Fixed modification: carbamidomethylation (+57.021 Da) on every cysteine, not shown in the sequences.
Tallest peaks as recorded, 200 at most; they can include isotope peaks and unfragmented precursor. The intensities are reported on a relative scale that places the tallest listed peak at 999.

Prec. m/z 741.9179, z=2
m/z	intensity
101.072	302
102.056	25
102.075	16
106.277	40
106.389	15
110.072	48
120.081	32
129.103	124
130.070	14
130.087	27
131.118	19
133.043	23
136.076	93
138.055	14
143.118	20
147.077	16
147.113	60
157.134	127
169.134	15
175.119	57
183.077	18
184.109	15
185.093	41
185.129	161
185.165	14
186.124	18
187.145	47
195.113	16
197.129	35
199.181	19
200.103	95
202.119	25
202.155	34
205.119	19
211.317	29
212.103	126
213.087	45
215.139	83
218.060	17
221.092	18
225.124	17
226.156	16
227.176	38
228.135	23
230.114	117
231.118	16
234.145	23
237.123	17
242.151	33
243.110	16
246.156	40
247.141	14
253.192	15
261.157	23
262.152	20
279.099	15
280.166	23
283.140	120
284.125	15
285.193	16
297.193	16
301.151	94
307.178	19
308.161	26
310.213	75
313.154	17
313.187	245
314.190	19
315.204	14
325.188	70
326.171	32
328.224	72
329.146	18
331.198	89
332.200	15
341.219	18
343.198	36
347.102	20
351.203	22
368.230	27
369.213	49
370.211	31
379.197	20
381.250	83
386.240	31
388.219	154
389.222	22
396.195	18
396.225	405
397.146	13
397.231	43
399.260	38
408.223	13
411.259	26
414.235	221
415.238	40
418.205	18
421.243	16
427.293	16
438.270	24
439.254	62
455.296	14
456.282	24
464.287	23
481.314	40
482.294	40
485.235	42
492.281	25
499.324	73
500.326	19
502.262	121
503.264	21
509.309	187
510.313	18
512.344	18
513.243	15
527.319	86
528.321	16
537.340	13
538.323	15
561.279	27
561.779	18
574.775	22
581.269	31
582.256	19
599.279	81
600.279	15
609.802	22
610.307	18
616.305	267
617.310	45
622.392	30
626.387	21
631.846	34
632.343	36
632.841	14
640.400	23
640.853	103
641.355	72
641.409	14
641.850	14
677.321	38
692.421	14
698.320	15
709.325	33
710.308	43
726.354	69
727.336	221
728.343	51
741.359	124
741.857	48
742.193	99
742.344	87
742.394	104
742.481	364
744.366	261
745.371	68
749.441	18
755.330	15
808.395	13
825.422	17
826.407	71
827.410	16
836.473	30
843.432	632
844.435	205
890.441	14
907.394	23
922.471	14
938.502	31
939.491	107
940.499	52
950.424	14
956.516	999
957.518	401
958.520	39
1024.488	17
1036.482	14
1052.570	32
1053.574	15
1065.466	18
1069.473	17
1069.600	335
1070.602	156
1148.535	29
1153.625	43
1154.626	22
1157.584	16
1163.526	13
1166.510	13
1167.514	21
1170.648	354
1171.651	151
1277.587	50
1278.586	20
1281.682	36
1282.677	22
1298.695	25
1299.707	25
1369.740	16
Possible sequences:
  IAQTIIVQNNGPSK (0.99)
Formula: C64H111N19O21; Precursor mass error: +0.7 ppm; Cleavages seen: 13 of 13; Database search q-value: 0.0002; From protein: Integrin alpha-9-like isoform X1 (LOC116307695, A0A6P8J1S0); Precursor neutral mass: 1481.821 Da; Residues the ladder does not order: none
Identified fragments:
imm Q	101.072
imm Q M+1	102.075
y1-H2O+	129.103
y1-NH3+	130.087
y1+	147.113
a2+	157.134
int(PS)	185.093
b2+	185.129
int(TI-CO)	187.145
int(TI-H2O)	197.129
int(II-CO)	199.181
int(AQ)	200.103
int(QT-CO)	202.119
int(QT-H2O)	212.103
int(TI)	215.139
int(II)	227.176
int(VQ)	228.135
int(QT)	230.114
int(QT) M+1	231.118
y2+	234.145
int(QN)	243.110
int(AQT-H2O)	283.140
a3+	285.193
int(AQT)	301.151
int(TII-H2O)	310.213
b3+	313.187
b3+ M+1	314.190
int(QTI-H2O)	325.188
int(TII)	328.224
y3+	331.198
y3+ M+1	332.200
int(IVQ)	341.219
int(QTI)	343.198
y4-H2O+	370.211
a4+	386.240
y4+	388.219
y4+ M+1	389.222
b4-H2O+	396.225
b4-H2O+ M+1	397.231
b4+	414.235
b4+ M+1	415.238
int(TIIV)	427.293
int(QTII)	456.282
y5-NH3+	485.235
a5+	499.324
a5+ M+1	500.326
y5+	502.262
y5+ M+1	503.264
b5-H2O+	509.309
b5-H2O+ M+1	510.313
b5+	527.319
b5+ M+1	528.321
y6-NH3+	599.279
y6-NH3+ M+1	600.279
y6+	616.305
y6+ M+1	617.310
b6-H2O+	622.392
b6+	640.400
y12-H2O++	640.853
y12-H2O++ M+1	641.355
y12-H2O++ M+2	641.850
y7-H2O+	726.354
y7-NH3+	727.336
y7-NH3+ M+1	728.343
y7+	744.366
y7+ M+1	745.371
y8-H2O+	825.422
y8-NH3+	826.407
y8-NH3+ M+1	827.410
y8+	843.432
y8+ M+1	844.435
y9-H2O+	938.502
y9-NH3+	939.491
y9-NH3+ M+1	940.499
y9+	956.516
y9+ M+1	957.518
y9+ M+2	958.520
y10-NH3+	1052.570
y10-NH3+ M+1	1053.574
y10+	1069.600
y10+ M+1	1070.602
y11-NH3+	1153.625
y11-NH3+ M+1	1154.626
y11+	1170.648
y11+ M+1	1171.651
y12-NH3+	1281.682
y12-NH3+ M+1	1282.677
y12+	1298.695
y12+ M+1	1299.707
y13+	1369.740

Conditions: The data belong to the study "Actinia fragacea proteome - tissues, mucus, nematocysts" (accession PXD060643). Sample source (organism): Actinia fragacea. Conditions of this sample: extract: SDT buffer protein extract, trypsin digest. Peptides were produced with trypsin as the protease. Measured on Q Exactive HF (HCD).